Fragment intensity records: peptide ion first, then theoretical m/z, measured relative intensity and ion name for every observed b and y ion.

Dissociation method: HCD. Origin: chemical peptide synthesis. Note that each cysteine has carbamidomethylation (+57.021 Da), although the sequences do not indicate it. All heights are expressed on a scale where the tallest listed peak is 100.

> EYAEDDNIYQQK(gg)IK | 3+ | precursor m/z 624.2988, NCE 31
147.113 26 y1
260.197 15 y2
293.113 9 b2
364.150 4 b3
461.261 4 y6++
502.335 27 y3
517.803 4 y7++
630.393 32 y4
689.852 8 y10++
723.247 4 b6
754.373 5 y11++
758.452 47 y5
789.892 10 y12++
837.290 8 b7
921.515 100 y6
950.374 4 b8
1034.599 9 y7

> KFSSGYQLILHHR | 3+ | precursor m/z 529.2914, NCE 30
175.119 40 y1
225.122 11 y3++
276.171 10 b2
281.664 10 y4++
312.178 32 y2
338.206 11 y5++
394.748 8 y6++
399.693 10 b7++
449.237 64 y3
450.235 12 b4
456.235 7 b8++
562.321 100 y4
568.820 11 y9++
569.319 10 b10++
612.336 18 y10++
655.852 67 y11++
670.320 19 b6
675.405 50 y5
706.378 5 b12++
729.386 74 y12++
788.489 31 y6
798.378 30 b7
911.462 29 b8
916.548 10 y7
1024.546 7 b9
1136.632 4 y9
1137.630 7 b10

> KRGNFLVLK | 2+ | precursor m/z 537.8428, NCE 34
147.113 78 y1
260.197 65 y2
285.203 4 b2
302.172 4 b5++
358.714 36 b6++
359.265 11 y3
408.248 20 b7++
456.268 5 b4
464.790 6 b8++
472.349 1 y4
473.795 2 y8++
603.336 19 b5
716.420 68 b6
790.482 3 y7
815.489 100 b7
928.573 33 b8
946.583 7 y8

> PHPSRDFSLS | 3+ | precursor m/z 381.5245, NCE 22
106.050 76 y1
110.071 3 immonium H
219.134 3 y2
235.119 78 b2
345.670 3 b6++
419.204 9 b4
454.727 3 y8++
462.720 100 b8++
519.262 69 b9++
690.332 22 b6
924.432 14 b8

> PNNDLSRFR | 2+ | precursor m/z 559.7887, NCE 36
175.119 100 y1
212.103 75 b2
322.187 29 y2
326.146 12 b3
339.706 99 y5++
397.219 10 y6++
441.173 52 b4
454.241 26 y7++
511.262 49 y8++
565.320 23 y4
678.405 42 y5
797.390 10 b7
907.474 10 y7
944.458 22 b8

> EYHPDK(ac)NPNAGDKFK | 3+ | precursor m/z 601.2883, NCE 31
147.113 13 y1
294.181 22 y2
333.184 7 y6++
406.682 2 b6++
422.276 18 y3
430.172 40 b3
438.732 100 y8++
463.704 7 b7++
512.230 2 b8++
569.252 2 b9++
580.807 4 y10++
594.325 44 y5
604.770 6 b10++
638.320 2 y11++
642.252 9 b5
665.362 71 y6
686.846 54 y12++
755.376 10 y13++
779.405 39 y7
812.357 31 b6
876.457 58 y8
926.400 81 b7
990.500 4 y9

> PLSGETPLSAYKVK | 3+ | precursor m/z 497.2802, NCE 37
147.113 17 y1
211.144 38 b2
246.181 21 y2
298.176 25 b3
304.692 2 y5++
348.208 3 y6++
355.198 14 b4
374.276 25 y3
453.276 12 y8++
484.240 37 b5
503.800 2 y9++
537.340 32 y4
585.288 80 b6
608.377 25 y5
682.341 4 b7
695.409 100 y6
795.425 1 b8
808.493 28 y7
905.545 32 y8
1006.593 3 y9

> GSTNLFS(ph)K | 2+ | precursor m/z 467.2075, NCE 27
145.061 72 b2
147.113 100 y1
314.111 29 y2
395.181 18 y6++
461.180 30 y3
574.264 44 y4
688.307 70 y5
789.354 62 y6

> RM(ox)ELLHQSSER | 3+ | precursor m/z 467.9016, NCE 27
175.119 17 y1
372.175 61 y6++
391.194 17 y3
398.710 39 b6++
433.186 11 b3
462.740 39 b7++
478.226 78 y4
485.259 6 y8++
506.256 6 b8++
546.270 22 b4
606.284 100 y5
614.293 6 b10++
659.354 72 b5
743.343 22 y6
796.413 17 b6